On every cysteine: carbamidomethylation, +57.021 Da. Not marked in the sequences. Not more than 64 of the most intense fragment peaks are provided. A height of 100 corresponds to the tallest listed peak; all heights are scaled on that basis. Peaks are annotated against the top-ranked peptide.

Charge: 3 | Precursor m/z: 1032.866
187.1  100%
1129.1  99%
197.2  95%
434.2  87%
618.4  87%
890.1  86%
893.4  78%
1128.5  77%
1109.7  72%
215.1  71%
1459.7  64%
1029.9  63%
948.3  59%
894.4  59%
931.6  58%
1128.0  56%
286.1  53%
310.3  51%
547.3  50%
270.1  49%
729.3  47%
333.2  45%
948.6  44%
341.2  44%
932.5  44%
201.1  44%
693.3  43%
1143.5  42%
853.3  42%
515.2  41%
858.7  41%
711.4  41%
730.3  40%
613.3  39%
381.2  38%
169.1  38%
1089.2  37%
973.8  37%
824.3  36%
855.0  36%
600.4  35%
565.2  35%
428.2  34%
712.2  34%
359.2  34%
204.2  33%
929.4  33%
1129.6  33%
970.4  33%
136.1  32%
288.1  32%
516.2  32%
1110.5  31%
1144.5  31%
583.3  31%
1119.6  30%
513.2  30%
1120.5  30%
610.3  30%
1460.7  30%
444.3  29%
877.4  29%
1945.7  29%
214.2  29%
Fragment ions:
a2+: 187.1
y2+: 204.2
b2+: 215.1
b3+: 286.1
y3+: 333.2
y4+: 434.2
y5+: 547.3
b6-H2O+: 583.3
y6+: 618.4
b7+: 729.3
y8+: 893.4
y19++: 973.8
y20++: 1029.9
y22++: 1128.5
y10+: 1143.5
y10+ isotope: 1144.5
y19+: 1945.7
Interpretation: TIAESVQIPVIASGGAGNCQHIFQALTEGK (very likely, 90%)
PTMs: only the fixed ones
Elemental formula: C134H218N38O44S
Calculated monoisotopic mass: 3095.5710 Da
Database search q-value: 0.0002
Protein match: Imidazole glycerol phosphate synthase subunit HisF (hisF, Q114P8)
Location: 193-222
Organism: Trichodesmium erythraeum

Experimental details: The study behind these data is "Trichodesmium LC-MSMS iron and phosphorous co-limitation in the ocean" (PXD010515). Sample organism: Trichodesmium erythraeum IMS101. Proteins were cut into peptides with trypsin. For these measurements the instrument was Orbitrap Fusion. MS2 resolution: low (0.5 m/z tolerance).